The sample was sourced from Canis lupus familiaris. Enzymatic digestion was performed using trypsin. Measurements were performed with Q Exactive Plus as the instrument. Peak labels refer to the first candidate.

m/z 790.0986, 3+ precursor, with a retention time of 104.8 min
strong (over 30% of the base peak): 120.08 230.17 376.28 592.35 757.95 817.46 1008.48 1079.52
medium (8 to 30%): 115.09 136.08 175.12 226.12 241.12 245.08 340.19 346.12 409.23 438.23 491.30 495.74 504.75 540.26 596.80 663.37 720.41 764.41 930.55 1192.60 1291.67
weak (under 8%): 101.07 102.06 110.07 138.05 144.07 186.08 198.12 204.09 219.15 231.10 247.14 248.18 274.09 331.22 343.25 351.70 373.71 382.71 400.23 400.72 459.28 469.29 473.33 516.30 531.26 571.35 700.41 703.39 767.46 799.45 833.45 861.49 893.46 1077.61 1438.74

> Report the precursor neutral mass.
From (m/z − 1.00728) × 3 we get 2367.274 Da.

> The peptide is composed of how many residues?
17 amino acid residues.

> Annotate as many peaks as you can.
y1 +K(tmt) = 376.28 | y2 +D = 491.30 | y3 +T = 592.35 | y4 +Q = 720.41 | y5 +P = 817.46 | y5 2+ = 409.23 | y6 +L = 930.55 | y7 +F = 1077.61 | b1 +(tmt)-T = 331.22 | b2 +Q = 459.28 | b3 +G = 516.30 | b4 +F = 663.37 | b5 +T = 764.41 | b6 +E = 893.46 | b7 +D = 1008.48 | b8 +A = 1079.52 | b9 +I = 1192.60 | b10 +V = 1291.67 | b11 +F = 1438.74 | y4-NH3 = 703.39 | y4-H2O 2+ = 351.70 | y5-H2O = 799.45 | y5-H2O 2+ = 400.23 | y5-NH3 2+ = 400.72 | int. PQ-CO = 198.12 | int. VF-CO = 219.15 | int. PQ = 226.12 | int. TE = 231.10 | int. ED = 245.08 | int. VF = 247.14 | int. TED = 346.12 | Imm-Q = 101.07 | Imm-E = 102.06 | Imm-F = 120.08 | tag ion = 230.17

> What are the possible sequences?
(tmt)-TQGFTEDAIVFLPQTDK(tmt) (99%)

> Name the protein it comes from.
Prostaglandin-H2 D-isomerase (PTGDS, Q9XS65), residues 169 to 185 (not unique: other genes encoding it, 4).